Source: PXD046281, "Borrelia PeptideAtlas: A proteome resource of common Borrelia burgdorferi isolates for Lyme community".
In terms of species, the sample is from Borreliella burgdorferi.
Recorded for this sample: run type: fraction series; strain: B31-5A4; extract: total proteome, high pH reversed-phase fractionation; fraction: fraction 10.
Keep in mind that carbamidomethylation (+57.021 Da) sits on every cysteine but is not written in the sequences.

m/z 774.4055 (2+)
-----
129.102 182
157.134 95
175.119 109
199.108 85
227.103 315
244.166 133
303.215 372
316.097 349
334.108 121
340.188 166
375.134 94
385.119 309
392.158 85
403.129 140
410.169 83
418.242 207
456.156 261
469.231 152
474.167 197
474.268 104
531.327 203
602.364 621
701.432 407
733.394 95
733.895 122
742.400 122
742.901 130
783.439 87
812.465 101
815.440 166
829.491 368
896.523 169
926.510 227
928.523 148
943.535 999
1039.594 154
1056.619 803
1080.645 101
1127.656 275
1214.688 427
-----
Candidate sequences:
1. EGM(+15.99)SALNQVAIDRK, 90%
Modifications: oxidation on M3 | Mass error: +12.3 ppm | Matched intensity: 69% | Bonds covered: 10 of 13 | Residues the ladder does not order: E1-M3, R13-K14
Assigned peaks: 943.535 y8; 1056.619 y9; 602.364 y5; 1214.688 y11; 701.432 y6; 303.215 y2; 829.491 y7; 316.097 b3-H2O; 1127.656 y10; 926.510 y8-NH3; 418.242 y3; 531.327 y4; 474.167 b5-H2O; 129.102 y1-H2O; 1039.594 y9-NH3; 403.129 b4-H2O; 742.901 precursor-CH4SO 2+ 13C; 742.400 precursor-CH4SO 2+; 334.108 b3; 812.465 y7-NH3